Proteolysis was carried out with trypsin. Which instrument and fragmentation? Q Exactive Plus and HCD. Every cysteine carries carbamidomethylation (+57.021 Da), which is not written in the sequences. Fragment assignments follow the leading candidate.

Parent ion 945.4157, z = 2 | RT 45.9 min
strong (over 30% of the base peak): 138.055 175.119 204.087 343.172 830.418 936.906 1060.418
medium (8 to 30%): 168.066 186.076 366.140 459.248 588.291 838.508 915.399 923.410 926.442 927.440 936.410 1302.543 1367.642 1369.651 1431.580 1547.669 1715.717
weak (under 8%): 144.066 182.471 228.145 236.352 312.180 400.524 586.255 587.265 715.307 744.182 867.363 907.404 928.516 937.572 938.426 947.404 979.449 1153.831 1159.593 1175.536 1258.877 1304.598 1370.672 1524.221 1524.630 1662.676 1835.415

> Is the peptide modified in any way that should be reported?
No.

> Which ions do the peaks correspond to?
y1	175.119
b2	228.145
y2	312.180
b3	343.172
y3	459.248
b5	586.255
b10^2	587.265
y4	588.291
b6	715.307
y6	830.418
y14^2	867.363
y7-H2O	927.440
precursor-H2O^2	936.410
precursor-NH3^2	936.906
b9	1060.418
y9	1175.536
b11	1302.543
y10	1304.598
b12	1431.580
y12	1547.669
y13	1662.676
b14	1715.717

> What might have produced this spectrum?
* RADNEETEDIEEFHR | 0.99

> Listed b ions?
b2, b3, b5, b6, b9, b10, b11, b12 and b14.

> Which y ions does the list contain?
y1, y2, y3, y4, y6, y9, y10, y12, y13 and y14.

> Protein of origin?
Vit-6 (WBGene00278499, A0A2A6BXK3, Pristionchus pacificus), residues 1554 to 1568 (other genes whose proteins hold it: 1).